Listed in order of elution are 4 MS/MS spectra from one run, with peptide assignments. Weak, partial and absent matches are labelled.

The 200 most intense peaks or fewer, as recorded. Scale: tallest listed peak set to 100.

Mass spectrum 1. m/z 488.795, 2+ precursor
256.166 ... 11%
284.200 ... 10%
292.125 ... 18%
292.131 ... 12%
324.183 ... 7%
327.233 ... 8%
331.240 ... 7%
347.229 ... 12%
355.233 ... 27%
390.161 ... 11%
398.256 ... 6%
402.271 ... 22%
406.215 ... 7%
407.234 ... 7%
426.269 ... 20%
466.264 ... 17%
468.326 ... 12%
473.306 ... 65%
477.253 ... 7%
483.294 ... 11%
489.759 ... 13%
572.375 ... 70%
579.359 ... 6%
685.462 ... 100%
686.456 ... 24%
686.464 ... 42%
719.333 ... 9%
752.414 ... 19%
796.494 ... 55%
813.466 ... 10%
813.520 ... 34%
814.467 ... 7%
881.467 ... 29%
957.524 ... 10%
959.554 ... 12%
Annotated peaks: y3 331.240; y4 402.271; y5 473.306; y6 572.375; y7 685.462; y8 813.520; b2 292.131; y8-NH3 796.494; b8-NH3 813.466; int. AAI 256.166; int. LVA 284.200; int. LVAA 355.233; y7 13C 686.464; b8-NH3 13C 814.467
Match: YQLVAAIAK [99%]

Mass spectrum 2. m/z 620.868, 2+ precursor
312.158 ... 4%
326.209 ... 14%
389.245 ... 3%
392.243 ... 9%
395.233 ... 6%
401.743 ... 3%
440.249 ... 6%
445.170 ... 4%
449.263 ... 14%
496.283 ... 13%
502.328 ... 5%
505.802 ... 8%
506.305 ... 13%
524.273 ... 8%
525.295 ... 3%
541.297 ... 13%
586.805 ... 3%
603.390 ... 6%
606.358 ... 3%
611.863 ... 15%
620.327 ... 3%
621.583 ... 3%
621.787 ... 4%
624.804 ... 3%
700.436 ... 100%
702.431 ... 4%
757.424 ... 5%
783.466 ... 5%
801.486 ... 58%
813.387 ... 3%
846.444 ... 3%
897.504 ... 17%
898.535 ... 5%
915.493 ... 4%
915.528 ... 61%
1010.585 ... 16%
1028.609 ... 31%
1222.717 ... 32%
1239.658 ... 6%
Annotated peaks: y3 389.245; y4 502.328; y5 603.390; y6 700.436; y7 801.486; y8 915.528; y9 1028.609; b3 326.209; b4 440.249; b5 541.297; y7-H2O 783.466; y7-H2O 2+ 392.243; y8-H2O 897.504; y8-H2O 2+ 449.263; y9-H2O 1010.585; y9-H2O 2+ 505.802; y9-NH3 2+ 506.305; b5-NH3 524.273; prec-H2O 2+ 611.863
Match: [Formyl]-AILNTPTLTIR [85%]; else something else [15%]

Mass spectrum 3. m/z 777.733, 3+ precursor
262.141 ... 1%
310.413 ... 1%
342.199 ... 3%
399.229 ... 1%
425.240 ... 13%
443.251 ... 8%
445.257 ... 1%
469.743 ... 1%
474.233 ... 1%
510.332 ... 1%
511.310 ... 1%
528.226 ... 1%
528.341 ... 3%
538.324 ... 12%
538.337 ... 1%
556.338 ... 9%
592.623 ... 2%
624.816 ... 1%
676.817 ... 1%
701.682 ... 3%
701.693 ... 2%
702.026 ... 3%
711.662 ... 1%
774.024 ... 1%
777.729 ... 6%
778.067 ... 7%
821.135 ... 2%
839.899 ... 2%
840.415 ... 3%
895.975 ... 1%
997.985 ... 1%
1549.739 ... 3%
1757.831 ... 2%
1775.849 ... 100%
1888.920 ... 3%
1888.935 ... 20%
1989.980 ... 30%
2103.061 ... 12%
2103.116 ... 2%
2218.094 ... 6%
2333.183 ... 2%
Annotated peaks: y2 262.141; y7 2+ 474.233; y10 2+ 624.816; y13 1549.739; y14 2+ 839.899; y15 1775.849; y16 1888.935; y17 1989.980; y18 2103.061; y18 3+ 701.693; y19 2218.094; b3 342.199; b4 443.251; b5 556.338; y15-H2O 1757.831; b4-H2O 425.240; b5-H2O 538.324; b16-NH3 2+ 895.975; a5 528.341; prec 3+ 777.729; y18 3+ 13C 702.026; prec 3+ 13C 778.067
Match: LDITLPESVDTSITHK[Carbamidomethyl]FDDK [40%]; else LDITLPESVDTSITH[Carbamidomethyl]KFDDK [30%]; else something else [30%]
Positional isomers that this scan does not fully resolve.

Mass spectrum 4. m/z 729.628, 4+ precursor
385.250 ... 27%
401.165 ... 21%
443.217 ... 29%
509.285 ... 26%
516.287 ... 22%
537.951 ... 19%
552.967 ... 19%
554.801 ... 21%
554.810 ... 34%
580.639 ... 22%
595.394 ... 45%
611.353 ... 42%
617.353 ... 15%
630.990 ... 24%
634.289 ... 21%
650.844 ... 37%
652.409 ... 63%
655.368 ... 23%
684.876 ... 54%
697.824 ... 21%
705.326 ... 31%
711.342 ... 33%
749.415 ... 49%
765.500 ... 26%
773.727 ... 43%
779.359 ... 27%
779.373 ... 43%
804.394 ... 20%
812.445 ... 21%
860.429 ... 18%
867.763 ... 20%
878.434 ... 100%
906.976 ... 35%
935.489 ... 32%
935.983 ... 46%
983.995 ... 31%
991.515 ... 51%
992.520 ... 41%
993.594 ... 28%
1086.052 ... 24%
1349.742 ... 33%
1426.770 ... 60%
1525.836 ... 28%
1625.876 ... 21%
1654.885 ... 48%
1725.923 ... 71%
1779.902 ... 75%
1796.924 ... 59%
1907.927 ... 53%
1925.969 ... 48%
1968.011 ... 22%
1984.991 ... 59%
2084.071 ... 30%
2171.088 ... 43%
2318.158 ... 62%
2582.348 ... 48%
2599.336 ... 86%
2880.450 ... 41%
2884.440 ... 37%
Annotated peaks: y12 1426.770; y13 1525.836; y13 3+ 509.285; y14 1654.885; y15 1725.923; y16 2+ 906.976; y17 2+ 935.489; y18 1984.991; y19 2084.071; y20 2171.088; y20 2+ 1086.052; y21 2318.158; y24 2599.336; y18-H2O 2+ 983.995; y24-NH3 2582.348; y17 2+ 13C 935.983
Match: SVEPLAFSVDGSAEVSQLHTLDTIKDR selected as M+1 [90%]

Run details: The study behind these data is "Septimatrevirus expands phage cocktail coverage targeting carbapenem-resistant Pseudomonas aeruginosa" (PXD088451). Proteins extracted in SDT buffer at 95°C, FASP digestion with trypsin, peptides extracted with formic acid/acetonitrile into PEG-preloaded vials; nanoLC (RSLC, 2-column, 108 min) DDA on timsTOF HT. Protease for the digest: trypsin. Tandem mass spectra were obtained on timsTOF HT.